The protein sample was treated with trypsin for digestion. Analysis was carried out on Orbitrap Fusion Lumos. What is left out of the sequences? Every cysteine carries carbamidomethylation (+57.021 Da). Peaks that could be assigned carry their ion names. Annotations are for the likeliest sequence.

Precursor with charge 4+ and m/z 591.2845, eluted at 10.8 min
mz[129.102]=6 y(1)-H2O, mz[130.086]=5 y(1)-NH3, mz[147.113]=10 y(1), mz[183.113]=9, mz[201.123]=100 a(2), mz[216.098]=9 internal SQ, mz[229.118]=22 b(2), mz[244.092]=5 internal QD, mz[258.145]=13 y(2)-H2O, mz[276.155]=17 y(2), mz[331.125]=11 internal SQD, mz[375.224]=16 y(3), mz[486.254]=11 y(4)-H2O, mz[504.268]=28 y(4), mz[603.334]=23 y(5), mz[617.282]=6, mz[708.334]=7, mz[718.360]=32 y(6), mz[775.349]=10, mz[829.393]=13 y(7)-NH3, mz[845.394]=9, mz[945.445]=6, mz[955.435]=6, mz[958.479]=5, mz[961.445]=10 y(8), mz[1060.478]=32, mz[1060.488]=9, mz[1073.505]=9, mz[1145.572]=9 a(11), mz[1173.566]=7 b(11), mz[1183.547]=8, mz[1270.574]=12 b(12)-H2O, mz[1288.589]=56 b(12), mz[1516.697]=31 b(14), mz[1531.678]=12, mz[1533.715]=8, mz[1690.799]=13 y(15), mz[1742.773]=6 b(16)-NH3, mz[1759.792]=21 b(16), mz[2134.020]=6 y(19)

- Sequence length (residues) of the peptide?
  Number of residues: 21.

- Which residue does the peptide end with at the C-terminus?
  Lysine, symbol K.

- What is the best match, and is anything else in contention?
  DLSQDIHGHLGDIDQDVEVEK
How sure: 99%